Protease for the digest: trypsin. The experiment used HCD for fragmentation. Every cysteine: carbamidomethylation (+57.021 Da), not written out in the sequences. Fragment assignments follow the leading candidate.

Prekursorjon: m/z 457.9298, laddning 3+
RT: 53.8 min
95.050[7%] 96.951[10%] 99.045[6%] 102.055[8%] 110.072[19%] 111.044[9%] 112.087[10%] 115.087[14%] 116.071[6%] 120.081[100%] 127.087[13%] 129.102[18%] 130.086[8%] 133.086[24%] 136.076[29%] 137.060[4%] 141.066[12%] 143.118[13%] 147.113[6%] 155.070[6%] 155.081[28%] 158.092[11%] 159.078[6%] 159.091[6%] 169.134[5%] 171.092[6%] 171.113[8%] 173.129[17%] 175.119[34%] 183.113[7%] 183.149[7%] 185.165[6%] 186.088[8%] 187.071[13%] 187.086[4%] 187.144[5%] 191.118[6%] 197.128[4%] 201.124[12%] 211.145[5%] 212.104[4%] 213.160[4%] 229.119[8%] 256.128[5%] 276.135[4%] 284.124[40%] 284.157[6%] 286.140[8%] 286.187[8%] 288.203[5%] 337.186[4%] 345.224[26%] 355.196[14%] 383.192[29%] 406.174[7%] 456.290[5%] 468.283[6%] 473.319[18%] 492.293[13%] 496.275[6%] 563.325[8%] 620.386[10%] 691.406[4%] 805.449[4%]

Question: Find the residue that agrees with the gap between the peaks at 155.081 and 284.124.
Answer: The peaks are 129.043 apart, matching glutamate (E) with residue mass 129.043.

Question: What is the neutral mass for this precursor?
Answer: It is 1370.768 Da, since (m/z − 1.00728) × 3 gives that value.

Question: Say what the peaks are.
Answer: 120.081 = Imm-F, 284.124 = b(3), 383.192 = b(4), 155.081 = b(2), 129.102 = y(1)-18, 473.319 = y(4), 355.196 = a(4), 127.087 = a(2), 112.087 = Imm-R-17, 620.386 = y(5), 286.140 = int GEV, 130.086 = y(1)-17, 286.187 = y(2)-17, 102.055 = Imm-E, 496.275 = b(5), 468.283 = a(5), 147.113 = y(1), 456.290 = y(4)-17, 256.128 = a(3), 276.135 = int AFG

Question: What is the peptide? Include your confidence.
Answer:
1) PGEVLANAFGLRK	99%

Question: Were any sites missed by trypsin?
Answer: The enzyme failed to cut after R12, giving a count of 1.

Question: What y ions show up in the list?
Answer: y1, y4 and y5.

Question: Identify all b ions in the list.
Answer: b2, b3, b4 and b5.

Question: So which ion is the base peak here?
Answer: The identity of the m/z 120.081 peak is Imm-F: the immonium ion of phenylalanine.